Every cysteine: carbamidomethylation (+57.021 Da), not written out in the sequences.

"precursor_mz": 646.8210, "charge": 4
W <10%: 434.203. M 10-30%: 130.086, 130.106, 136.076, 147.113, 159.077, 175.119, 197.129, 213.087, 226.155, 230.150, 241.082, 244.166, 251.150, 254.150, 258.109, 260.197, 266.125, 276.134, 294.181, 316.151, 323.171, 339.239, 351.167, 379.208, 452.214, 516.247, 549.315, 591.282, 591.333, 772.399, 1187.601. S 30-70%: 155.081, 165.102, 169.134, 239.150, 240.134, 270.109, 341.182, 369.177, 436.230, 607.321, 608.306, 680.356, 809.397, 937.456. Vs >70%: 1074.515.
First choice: QKPDGVFQEDGPVIHQEMIGGFR
Assignment confidence: fairly confident
Modifications: none | Precursor mass error: +0.3 ppm | Intensity explained: 74% | Cleavages seen: 10 of 22 | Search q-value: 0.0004 | Protein: Complement C3 (C3, A0A9L0RG95) | Location: 1185-1207 | Measured neutral mass: 2583.255 Da | Order not fixed by the main ion series: Q1-F7, Q8-V13, G21-F22
Ion assignments: 175.119 = y1, 379.208 = y3, 436.230 = y4, 549.315 = y5, 680.356 = y6, 809.397 = y7, 937.456 = y8, 1074.515 = y9, 1187.601 = y10, 772.399 = b7, 239.150 = b2-H2O, 240.134 = b2-NH3, 452.214 = b4-NH3, 607.321 = b6-H2O, 608.306 = b6-NH3, 155.081 = GP internal, 169.134 = PV-CO internal, 197.129 = PV internal, 213.087 = PD internal, 226.155 = KP internal, 251.150 = IH internal, 254.150 = GPV internal, 258.109 = QE internal, 266.125 = HQ internal, 270.109 = PDG internal, 276.134 = FQ internal, 341.182 = KPD internal, 369.177 = PDGV internal, 516.247 = PDGVF internal

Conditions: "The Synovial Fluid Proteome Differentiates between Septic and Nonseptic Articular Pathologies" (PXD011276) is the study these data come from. The sample material stems from Equus caballus. The sample: material: synovial fluid; health: osteoarthritis; extract: ProteoMiner low-abundance protein enrichment, on-bead tryptic digest. The proteins had been digested by trypsin. The instrument used was Q Exactive.